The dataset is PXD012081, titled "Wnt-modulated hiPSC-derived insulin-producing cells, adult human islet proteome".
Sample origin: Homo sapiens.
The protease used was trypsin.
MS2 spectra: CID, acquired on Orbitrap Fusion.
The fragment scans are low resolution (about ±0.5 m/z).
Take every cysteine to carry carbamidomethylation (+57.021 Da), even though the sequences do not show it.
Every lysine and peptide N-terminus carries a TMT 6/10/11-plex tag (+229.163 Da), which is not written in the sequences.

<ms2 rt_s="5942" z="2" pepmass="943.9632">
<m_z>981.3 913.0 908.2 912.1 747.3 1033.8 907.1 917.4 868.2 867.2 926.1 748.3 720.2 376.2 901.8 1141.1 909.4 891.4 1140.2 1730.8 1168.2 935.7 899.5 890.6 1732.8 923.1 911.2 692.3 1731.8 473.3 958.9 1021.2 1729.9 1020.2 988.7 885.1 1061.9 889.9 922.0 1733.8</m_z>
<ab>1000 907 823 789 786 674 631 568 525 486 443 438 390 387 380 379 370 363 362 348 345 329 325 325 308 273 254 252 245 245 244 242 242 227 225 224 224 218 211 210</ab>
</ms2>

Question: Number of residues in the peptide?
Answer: Number of residues: 11.

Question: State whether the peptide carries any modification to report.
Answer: No, none.

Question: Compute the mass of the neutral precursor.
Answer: A neutral mass of 1885.912 Da follows from (m/z − 1.00728) × 2.

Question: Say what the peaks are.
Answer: y1 +K at 376.2, y4 +PCN at 747.3, y5 +C at 907.1, y6 +I at 1020.2, b4 at 720.2, b5 +F at 867.2, b7 +IC at 1140.2, a4 at 692.3, prec-NH3^2 at 935.7, y4 iso1 at 748.3

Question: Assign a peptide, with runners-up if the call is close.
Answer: CCGLFICPCNK (99%)